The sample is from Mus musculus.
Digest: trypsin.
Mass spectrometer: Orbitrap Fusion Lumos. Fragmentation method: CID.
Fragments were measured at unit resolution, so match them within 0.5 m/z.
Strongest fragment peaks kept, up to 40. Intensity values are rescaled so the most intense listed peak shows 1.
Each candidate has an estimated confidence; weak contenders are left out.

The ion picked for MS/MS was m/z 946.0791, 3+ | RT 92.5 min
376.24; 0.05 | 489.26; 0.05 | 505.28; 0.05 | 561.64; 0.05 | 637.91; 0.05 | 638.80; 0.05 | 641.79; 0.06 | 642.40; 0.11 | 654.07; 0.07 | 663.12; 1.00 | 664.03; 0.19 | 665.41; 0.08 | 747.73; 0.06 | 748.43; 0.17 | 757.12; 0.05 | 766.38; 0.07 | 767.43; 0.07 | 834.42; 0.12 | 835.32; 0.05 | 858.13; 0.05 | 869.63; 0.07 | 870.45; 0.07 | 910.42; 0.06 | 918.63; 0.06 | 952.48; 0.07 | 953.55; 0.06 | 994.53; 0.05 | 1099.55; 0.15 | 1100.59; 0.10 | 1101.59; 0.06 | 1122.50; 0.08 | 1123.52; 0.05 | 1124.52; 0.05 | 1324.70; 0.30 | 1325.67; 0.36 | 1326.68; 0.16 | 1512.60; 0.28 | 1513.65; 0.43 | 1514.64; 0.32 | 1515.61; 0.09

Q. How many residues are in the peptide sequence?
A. 20 residues long.

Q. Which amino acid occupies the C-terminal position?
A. K = lysine.

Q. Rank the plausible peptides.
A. [TMT6plex]-C[Carbamidomethyl]VC[Carbamidomethyl]GQC[Carbamidomethyl]QC[Carbamidomethyl]TEPGAFGETC[Carbamidomethyl]EK[TMT6plex]
P(correct): 0.99

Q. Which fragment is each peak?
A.
376.24	y1
505.28	y2
665.41	y3
766.38	y4
952.48	y6
1099.55	y7
1324.70	y10
663.12	y10^2
858.13	y13^2
489.26	b2
834.42	b5
994.53	b6
1122.50	b7
641.79	b8^2
1512.60	b10
869.63	b13^2
748.43	y4-H2O
747.73	b10-H2O^2
835.32	b5 isotope
1100.59	y7 isotope
1123.52	b7 isotope

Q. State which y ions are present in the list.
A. y1, y2, y3, y4, y6, y7, y10 and y13.

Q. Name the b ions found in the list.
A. b2, b5, b6, b7, b8, b10 and b13.